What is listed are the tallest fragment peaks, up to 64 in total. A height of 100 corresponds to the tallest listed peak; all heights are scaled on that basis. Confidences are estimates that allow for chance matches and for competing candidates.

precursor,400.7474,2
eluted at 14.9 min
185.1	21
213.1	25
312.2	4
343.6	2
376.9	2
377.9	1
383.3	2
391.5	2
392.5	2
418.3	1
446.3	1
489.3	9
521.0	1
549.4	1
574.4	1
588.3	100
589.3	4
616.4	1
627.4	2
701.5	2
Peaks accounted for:
ion	m/z
a2	185.1
b2	213.1
b3	312.2
b4	383.3
y5	489.3
y6	588.3
y6 iso1	589.3
y7	701.5
Putative peptide: VIVAEAAK
How sure: 0.99
Modifications: none
Intensity explained: 89%
Bond coverage: 4 of 7
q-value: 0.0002
Order taken from the database: E5-K8

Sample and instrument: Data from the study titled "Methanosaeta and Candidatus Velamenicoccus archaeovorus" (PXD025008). The sample: run type: fraction series; organism: Methanosaeta and Candidatus Velamenicoccus archaeovorus (enrichment culture); material: cells; medium: methanogenic medium with limonene as carbon source; extract: 10 000 S pellet (10kS cells); fraction: gel slice 02. Enzymatic digestion was performed using trypsin. Instrument: LTQ Orbitrap Velos (fragmentation by CID). The fragment scans are low resolution (about ±0.5 m/z).